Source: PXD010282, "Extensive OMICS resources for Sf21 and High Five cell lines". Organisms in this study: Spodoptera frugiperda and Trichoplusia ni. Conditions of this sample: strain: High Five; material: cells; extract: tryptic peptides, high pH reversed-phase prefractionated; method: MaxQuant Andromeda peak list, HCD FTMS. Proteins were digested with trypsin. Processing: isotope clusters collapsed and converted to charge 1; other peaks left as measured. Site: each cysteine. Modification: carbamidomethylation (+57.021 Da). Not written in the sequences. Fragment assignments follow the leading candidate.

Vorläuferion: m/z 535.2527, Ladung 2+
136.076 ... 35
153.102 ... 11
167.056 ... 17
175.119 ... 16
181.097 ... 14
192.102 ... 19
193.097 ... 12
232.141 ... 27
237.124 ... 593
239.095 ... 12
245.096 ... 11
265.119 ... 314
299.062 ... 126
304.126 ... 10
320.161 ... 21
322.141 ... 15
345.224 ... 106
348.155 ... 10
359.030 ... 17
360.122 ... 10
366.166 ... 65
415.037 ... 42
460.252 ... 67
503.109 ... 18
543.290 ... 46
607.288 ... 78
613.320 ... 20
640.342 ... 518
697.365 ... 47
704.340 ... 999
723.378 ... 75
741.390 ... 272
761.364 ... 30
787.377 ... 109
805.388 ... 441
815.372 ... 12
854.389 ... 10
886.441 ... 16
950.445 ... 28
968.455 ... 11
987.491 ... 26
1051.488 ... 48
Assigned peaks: 175.119 -> y1 | 232.141 -> y2 | 345.224 -> y3 | 460.252 -> y4 | 607.288 -> y5 | 704.340 -> y6 | 805.388 -> y7 | 968.455 -> y8 | 265.119 -> b2 | 366.166 -> b3 | 543.290 -> y5-CH4SO | 640.342 -> y6-CH4SO | 741.390 -> y7-CH4SO | 787.377 -> y7-H2O | 950.445 -> y8-H2O | 348.155 -> b3-H2O | 237.124 -> a2 | 245.096 -> int PM(ox) | 360.122 -> int PM(ox)D | 136.076 -> imm(Y)
Sequences that fit:
1. TYTPM(ox)DIGR, secure, 99%
Mods: oxidation on M5
Elemental formula: C45H72N12O16S
Calculated mass: 1068.4910 Da
Neutral mass: 1068.491 Da
Residues the ladder does not order: none